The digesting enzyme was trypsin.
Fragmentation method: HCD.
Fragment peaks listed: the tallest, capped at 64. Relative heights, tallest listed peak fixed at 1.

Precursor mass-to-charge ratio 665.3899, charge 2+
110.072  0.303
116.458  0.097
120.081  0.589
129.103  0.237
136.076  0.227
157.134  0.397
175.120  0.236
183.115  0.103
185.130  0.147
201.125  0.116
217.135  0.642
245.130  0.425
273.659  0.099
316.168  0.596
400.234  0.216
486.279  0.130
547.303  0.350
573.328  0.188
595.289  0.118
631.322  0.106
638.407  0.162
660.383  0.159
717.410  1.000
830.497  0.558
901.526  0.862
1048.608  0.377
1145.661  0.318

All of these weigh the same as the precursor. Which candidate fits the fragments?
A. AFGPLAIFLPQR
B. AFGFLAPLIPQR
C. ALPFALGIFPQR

Chosen: C (ALPFALGIFPQR).

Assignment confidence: 99%
Matched peaks:
- Imm-F, 120.081
- a2, 157.134
- y1, 175.120
- b2, 185.130
- int PF-28, 217.135
- int PF, 245.130
- int PFA, 316.168
- y3, 400.234
- int IFPQ, 486.279
- y4, 547.303
- y10(2+), 573.328
- y5, 660.383
- y6, 717.410
- y7, 830.497
- y8, 901.526
- y9, 1048.608
- y10, 1145.661